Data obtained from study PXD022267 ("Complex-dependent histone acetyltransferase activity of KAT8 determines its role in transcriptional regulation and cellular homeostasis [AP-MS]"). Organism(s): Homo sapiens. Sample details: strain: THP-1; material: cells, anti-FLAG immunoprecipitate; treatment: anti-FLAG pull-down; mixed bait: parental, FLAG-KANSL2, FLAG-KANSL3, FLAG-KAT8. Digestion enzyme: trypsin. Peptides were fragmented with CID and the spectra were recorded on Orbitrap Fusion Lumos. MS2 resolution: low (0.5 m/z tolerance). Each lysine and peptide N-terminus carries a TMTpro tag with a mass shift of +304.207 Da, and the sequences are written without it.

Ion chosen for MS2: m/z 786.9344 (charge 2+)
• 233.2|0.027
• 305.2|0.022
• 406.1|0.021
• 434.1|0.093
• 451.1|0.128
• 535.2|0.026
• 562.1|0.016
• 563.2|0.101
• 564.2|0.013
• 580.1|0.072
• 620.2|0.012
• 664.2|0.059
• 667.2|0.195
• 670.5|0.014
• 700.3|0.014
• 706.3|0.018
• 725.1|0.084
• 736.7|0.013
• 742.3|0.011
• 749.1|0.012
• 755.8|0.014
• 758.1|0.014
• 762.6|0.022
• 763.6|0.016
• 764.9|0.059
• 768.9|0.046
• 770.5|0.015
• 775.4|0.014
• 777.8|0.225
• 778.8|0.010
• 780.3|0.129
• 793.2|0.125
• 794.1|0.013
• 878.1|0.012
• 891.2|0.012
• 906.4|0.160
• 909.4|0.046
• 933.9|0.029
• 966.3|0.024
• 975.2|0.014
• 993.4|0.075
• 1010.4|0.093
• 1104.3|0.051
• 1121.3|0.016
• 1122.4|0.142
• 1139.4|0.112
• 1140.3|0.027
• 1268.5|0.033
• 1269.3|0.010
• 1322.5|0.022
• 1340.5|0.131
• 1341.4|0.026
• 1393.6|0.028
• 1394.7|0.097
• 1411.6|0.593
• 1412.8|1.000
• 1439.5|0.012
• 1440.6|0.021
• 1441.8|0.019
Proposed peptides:
* EETELSEK - almost certain
Modifications: only the fixed ones | Mass error: +0.2 ppm | Share of listed intensity explained: 41% | Bonds covered: 7 of 7 | From protein: Male-specific lethal 1 homolog (MSL1, Q68DK7) | Residues: 292-299 | Protein's organism: Homo sapiens | Measured neutral mass: 1571.854 Da
What each peak is:
451.1,y1
580.1,y2
667.2,y3
780.3,y4
909.4,y5
1010.4,y6
1139.4,y7
434.1,b1
563.2,b2
664.2,b3
793.2,b4
906.4,b5
1122.4,b7
1104.3,b7-H2O
406.1,a1
535.2,a2
777.8,p-H2O²⁺
564.2,b2+i
794.1,b4+i
1140.3,y7+i